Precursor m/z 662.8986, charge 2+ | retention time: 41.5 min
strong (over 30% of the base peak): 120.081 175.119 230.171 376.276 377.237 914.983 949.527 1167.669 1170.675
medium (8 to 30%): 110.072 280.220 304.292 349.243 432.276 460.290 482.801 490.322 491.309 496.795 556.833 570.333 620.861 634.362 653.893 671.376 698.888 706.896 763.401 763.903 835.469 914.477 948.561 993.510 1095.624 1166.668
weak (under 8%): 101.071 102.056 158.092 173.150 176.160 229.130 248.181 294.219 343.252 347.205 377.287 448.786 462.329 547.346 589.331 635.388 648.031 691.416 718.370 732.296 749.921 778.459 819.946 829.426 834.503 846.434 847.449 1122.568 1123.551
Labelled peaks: 376.276 (y1); 491.309 (y2); 691.416 (y4); 778.459 (y5); 835.469 (y6); 948.561 (y7); 377.237 (b1); 490.322 (b2); 547.346 (b3); 834.503 (b6); 949.527 (b7); 349.243 (a1); 462.329 (a2); 653.893 (precursor-H2O++); 120.081 (F immonium); 230.171 (whole tag)
Peptide call: [+229.1629]-FLGSSLDK[+229.1629]
Confidence: 99%
Next best: none
Mods: a TMT 6/10/11-plex tag on the N-terminus and a TMT 6/10/11-plex tag on K8
Calculated monoisotopic mass: 1323.7804 Da
Intensity explained: 41%
Bonds covered: 6 of 7
Neutral mass: 1323.783 Da
Order taken from the database: S5-L6

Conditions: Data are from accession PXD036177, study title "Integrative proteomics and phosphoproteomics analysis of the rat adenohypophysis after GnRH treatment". Sampled organism(s): Rattus norvegicus. Recorded for this sample: material: adenohypophysis; multiplexed conditions: negative control and GnRH (gonadorelin) treated. Proteolytic enzyme: trypsin. Measured on Q Exactive HF (HCD).